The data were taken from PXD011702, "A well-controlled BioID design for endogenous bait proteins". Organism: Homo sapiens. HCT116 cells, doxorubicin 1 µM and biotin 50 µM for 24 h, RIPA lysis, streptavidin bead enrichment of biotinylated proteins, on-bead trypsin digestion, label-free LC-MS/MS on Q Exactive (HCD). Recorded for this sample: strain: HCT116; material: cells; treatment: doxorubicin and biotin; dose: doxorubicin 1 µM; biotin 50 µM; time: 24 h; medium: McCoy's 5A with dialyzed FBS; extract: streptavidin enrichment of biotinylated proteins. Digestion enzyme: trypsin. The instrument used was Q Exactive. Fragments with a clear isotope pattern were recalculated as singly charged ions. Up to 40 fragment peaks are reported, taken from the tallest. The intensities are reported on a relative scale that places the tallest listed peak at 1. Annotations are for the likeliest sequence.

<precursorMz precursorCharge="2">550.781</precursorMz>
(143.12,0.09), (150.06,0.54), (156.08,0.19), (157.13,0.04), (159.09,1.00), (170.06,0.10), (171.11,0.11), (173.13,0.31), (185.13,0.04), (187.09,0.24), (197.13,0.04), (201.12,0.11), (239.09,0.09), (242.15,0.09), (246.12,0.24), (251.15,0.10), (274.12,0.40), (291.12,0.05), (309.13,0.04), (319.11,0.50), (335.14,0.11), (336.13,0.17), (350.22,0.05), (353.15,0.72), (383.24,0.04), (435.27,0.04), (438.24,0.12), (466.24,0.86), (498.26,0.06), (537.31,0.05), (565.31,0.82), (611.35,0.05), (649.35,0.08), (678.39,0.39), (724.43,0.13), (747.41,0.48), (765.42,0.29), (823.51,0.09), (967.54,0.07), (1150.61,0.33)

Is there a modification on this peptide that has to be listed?
No, none to report.

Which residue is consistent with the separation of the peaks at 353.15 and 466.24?
Difference 113.09, in line with leucine or isoleucine (L/I) (residue mass 113.08).

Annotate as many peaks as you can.
  150.06 y1 +M
  336.13 y2 +W
  353.15 b3 +NTH
  466.24 b4 +I
  565.31 b5 +V
  678.39 b6 +I
  765.42 b7 +S
  335.14 b3-H2O
  747.41 b7-H2O
  438.24 a4
  537.31 a5
  173.13 int. IS-CO
  201.12 int. IS
  246.12 int. SW-CO
  251.15 int. HI
  274.12 int. SW
  350.22 int. HIV
  159.09 imm(W)

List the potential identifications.
NTHIVISWM
Assignment confidence: 0.99

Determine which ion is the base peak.
You are looking at imm(W) at m/z 159.09, which corresponds to the immonium ion of tryptophan.

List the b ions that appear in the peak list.
b3, b4, b5, b6 and b7.

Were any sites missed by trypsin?
Zero.